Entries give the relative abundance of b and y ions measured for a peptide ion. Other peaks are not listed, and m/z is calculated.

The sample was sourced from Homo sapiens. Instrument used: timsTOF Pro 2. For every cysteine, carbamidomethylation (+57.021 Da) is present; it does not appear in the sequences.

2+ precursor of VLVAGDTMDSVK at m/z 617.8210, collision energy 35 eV
213.160	603	b2
246.181	688	y2
312.228	302	b3
333.213	631	y3
383.265	434	b4
448.240	509	y4
555.314	141	b6
579.281	141	y5
680.328	999	y6
795.355	226	y7
852.377	424	y8
923.414	396	y9
1022.482	481	y10
1135.566	207	y11

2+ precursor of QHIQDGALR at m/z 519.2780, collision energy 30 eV
266.125	504	b2
379.209	364	b3
416.262	840	y4
531.289	364	y5
622.294	345	b5
659.347	999	y6
772.431	803	y7
909.490	140	y8

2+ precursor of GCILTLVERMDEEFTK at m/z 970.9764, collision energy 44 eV
331.143	749	b3
395.229	480	y3
444.228	999	b4
524.271	980	y4
545.275	192	b5
653.314	768	y5
886.470	768	b8
1042.571	403	b9
1055.483	480	y8
1283.594	768	y10
1288.639	480	b11
1417.681	749	b12
1497.725	192	y12
1693.792	596	b14

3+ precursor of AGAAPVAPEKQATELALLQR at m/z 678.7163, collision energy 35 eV
200.103	308	b3
271.140	383	b4
303.178	243	y2
416.262	476	y3
467.261	803	b6
529.346	476	y4
538.298	607	b7
546.296	859	b12++
600.383	850	y5
635.878	560	y11++
661.341	570	b14++
700.399	607	y12++
713.467	308	y6
748.925	999	y13++
784.444	738	y14++
833.978	233	y15++
882.504	691	y16++
918.023	112	y17++
943.557	467	y8
953.541	103	y18++
982.052	215	y19++
1014.594	318	y9
1091.584	261	b12
1142.653	327	y10
1270.748	318	y11
1399.790	205	y12
1496.843	299	y13

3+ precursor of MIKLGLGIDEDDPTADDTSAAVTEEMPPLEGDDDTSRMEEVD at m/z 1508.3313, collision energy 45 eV
902.881	945	y16++
1115.033	594	b22++
1147.967	945	y20++
1185.618	999	b11
1196.474	297	y10
1360.120	405	b26++
1497.565	324	y13
1669.688	675	y31++

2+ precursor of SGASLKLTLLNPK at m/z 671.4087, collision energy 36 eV
244.166	446	y2
303.130	808	b4
358.208	372	y3
416.214	308	b5
471.293	701	y4
544.309	128	b6
584.377	510	y5
657.393	744	b7
685.424	128	y6
758.441	255	b8
798.508	425	y7
871.525	319	b9
926.603	383	y8
984.609	478	b10
1039.687	999	y9
1098.652	489	b11
1126.719	128	y10
1197.757	266	y11

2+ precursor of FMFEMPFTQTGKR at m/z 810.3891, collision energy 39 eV
279.116	233	b2
426.185	174	b3
461.283	340	y4
555.227	340	b4
589.342	39	y5
686.268	158	b5
690.389	446	y6
837.458	47	y7
934.510	999	y8
1031.437	118	b8
1065.551	411	y9
1159.495	170	b9
1194.594	47	y10
1260.543	39	b10
1341.662	43	y11

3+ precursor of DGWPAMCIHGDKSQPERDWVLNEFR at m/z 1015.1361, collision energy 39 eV
322.187	125	y2
359.135	362	b3
456.188	150	b4
902.460	275	y14++
988.485	125	y16++
1040.952	312	b18++
1068.439	300	b9
1078.532	624	y8
1183.526	250	b20++
1240.487	337	b11
1259.092	999	y20++
1343.137	549	y22++
1436.176	312	y23++

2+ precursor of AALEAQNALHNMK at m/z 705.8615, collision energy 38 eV
256.166	613	b3
278.153	93	y2
385.208	340	b4
392.196	73	y3
456.245	140	b5
529.255	999	y4
584.304	133	b6
642.339	373	y5
713.376	67	y6
769.384	266	b8
827.419	393	y7
955.478	280	y8
1026.515	280	y9
1155.557	153	y10

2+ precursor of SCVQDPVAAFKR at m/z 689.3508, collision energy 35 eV
248.070	368	b2
303.214	503	y2
347.138	421	b3
450.282	436	y3
475.197	428	b4
521.319	218	y4
590.224	83	b5
592.357	330	y5
691.425	173	y6
788.478	999	y7
903.505	390	y8
1031.563	285	y9
1130.632	300	y10

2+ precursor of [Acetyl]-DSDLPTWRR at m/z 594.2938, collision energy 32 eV
331.220	816	y2
473.188	782	b4
618.347	999	y4
715.400	849	y5
828.484	233	y6
1013.469	166	b8
1030.543	200	y8

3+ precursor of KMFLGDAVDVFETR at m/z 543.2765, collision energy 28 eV
276.167	841	y2
405.209	116	y3
407.211	505	b3
552.278	999	y4
577.317	536	b5
651.346	558	y5
692.344	231	b6
763.381	452	b7
766.373	652	y6
977.476	379	b9

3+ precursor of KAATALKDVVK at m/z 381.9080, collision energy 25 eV
246.181	183	y2
345.250	487	y3
372.224	426	b4
400.237	305	b8++
437.274	353	y8++
443.261	244	b5
460.277	621	y4
508.311	158	y10++
556.345	122	b6
588.372	999	y5
701.456	134	y6
772.493	548	y7
799.467	134	b8
944.578	305	y9